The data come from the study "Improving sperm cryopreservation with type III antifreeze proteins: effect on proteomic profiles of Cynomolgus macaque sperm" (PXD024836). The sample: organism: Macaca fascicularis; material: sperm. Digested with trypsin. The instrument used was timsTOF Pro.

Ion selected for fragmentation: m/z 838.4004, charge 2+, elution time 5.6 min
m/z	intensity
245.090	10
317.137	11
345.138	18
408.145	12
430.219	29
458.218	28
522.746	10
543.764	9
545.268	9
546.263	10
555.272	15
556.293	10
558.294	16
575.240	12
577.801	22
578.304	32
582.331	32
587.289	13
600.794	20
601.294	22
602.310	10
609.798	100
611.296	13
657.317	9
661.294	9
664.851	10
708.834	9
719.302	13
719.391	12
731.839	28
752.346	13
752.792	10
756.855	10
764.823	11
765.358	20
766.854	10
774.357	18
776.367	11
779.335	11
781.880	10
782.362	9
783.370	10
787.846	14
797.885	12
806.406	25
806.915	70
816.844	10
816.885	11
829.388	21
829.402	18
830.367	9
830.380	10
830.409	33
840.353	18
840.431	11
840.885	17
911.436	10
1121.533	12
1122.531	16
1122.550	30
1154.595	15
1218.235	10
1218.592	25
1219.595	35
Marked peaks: 582.331 (y5), 719.391 (y6), 1121.533 (y10), 1218.592 (y11), 609.798 (y11(2+)), 781.880 (y14(2+)), 458.218 (b4), 555.272 (b5), 765.358 (b14(2+)), 1154.595 (y11-64), 577.801 (y11-64(2+)), 600.794 (y11-18(2+)), 601.294 (y11-17(2+)), 756.855 (b14-17(2+)), 806.406 (p-64(2+)), 829.402 (p-18(2+)), 345.138 (int TNE), 578.304 (y11-64(2+) isotope), 1122.531 (y10 isotope), 1219.595 (y11 isotope)
Candidates, best first:
* ITNEPPTGM(ox)HANLHK - 0.90
Precursor mass error: -17.0 ppm
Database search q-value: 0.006
Precursor neutral mass: 1674.786 Da